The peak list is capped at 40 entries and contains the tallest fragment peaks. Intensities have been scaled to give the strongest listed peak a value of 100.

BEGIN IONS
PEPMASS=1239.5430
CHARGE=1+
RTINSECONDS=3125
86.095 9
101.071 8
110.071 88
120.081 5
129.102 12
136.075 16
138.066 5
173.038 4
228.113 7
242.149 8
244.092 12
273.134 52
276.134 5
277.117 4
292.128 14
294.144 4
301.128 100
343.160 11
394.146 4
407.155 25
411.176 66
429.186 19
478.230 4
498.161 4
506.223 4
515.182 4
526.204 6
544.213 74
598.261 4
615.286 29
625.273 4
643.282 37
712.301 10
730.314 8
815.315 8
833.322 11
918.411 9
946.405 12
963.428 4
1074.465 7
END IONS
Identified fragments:
m/z 294.14: y2 +QF
m/z 301.13: b2 +HY
m/z 429.19: b3 +Q
m/z 544.21: b4 +D
m/z 643.28: b5 +V
m/z 730.31: b6 +S
m/z 833.32: b7 +C
m/z 946.41: b8 +L
m/z 1074.47: b9 +Q
m/z 276.13: y2-H2O
m/z 625.27: b5-H2O
m/z 712.30: b6-H2O
m/z 815.32: b7-H2O
m/z 273.13: a2
m/z 615.29: a5
m/z 918.41: a8
m/z 242.15: int. LQ
m/z 244.09: int. QD
m/z 292.13: int. YQ
m/z 343.16: int. QDV
m/z 407.16: int. YQD
m/z 506.22: int. YQDV
m/z 86.10: imm(L/I)
m/z 101.07: imm(Q)
m/z 110.07: imm(H)
m/z 120.08: imm(F)
m/z 136.08: imm(Y)
Top candidate: HYQDVSCLQF (near certain)
Modifications: none | Monoisotopic mass: 1238.5390 Da | Mass error: -2.6 ppm | Cleavages seen: 8 of 9 | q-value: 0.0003 | From protein: WD repeat-containing protein 18 (WDR18, Q9BV38) | Measured neutral mass: 1238.536 Da

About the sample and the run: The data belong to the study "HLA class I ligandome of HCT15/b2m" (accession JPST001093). Sample source (organism): Homo sapiens. Peptides analyzed as is, no protease digest. MS used: Q Exactive.